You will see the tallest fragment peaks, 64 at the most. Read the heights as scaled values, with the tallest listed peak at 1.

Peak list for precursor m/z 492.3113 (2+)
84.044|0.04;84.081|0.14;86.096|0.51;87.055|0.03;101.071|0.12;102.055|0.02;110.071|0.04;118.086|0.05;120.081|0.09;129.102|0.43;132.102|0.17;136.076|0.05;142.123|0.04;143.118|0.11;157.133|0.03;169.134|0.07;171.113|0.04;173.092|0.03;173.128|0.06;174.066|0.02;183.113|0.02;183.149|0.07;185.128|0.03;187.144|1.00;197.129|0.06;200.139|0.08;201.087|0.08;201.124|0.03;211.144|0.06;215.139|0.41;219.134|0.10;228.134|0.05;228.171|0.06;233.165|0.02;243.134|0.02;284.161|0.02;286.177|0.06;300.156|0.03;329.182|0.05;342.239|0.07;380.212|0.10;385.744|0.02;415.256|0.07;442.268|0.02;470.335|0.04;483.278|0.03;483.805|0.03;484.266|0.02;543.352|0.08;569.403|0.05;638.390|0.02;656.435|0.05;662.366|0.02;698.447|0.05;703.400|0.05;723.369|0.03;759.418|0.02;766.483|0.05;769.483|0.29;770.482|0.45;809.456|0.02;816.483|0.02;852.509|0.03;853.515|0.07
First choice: TLAEVKPIL (prob. 99%)
Modified residues: none
Formula: C46H82N10O13
Precursor mass error: +1.8 ppm
Share of listed intensity explained: 54%
Bond coverage: 6 of 8
Protein's organism: Homo sapiens
Labelled peaks: immonium E-H2O at 84.04; immonium K-NH3 at 84.08; immonium L/I at 86.10; immonium E at 102.06; y1 at 132.10; internal LA-CO at 157.13; internal AE-CO at 173.09; internal PI-CO at 183.15; internal LA at 185.13; a2 at 187.14; b2-H2O at 197.13; internal AE at 201.09; internal PI at 211.14; b2 at 215.14; internal VK at 228.17; b3 at 286.18; internal AEV at 300.16; y3 at 342.24; y4 at 470.34; y5 at 569.40; y6 at 698.45; y7 at 769.48
Probable co-eluting peptide: TLNIKPVSL (2+, m/z 492.81): y2 at 219.13; b3 at 329.18; y4 at 415.26; b4 at 442.27; y5 at 543.35; y6 at 656.44; b7 at 766.48; y7 at 770.48; b8 at 853.52

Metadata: Origin (species): Homo sapiens. Sample conditions: run type: fraction series; strain: SK-N-MC expressing HLA-A*02:01; material: cells; health: Ewing sarcoma; treatment: interferon gamma; dose: 100 IU/mL; time: 24 h; extract: HLA class I peptides (bb7.2 immunoprecipitation); fraction: 2. Prep note: protease digestion skipped. MS2 spectra: HCD, acquired on Orbitrap Fusion.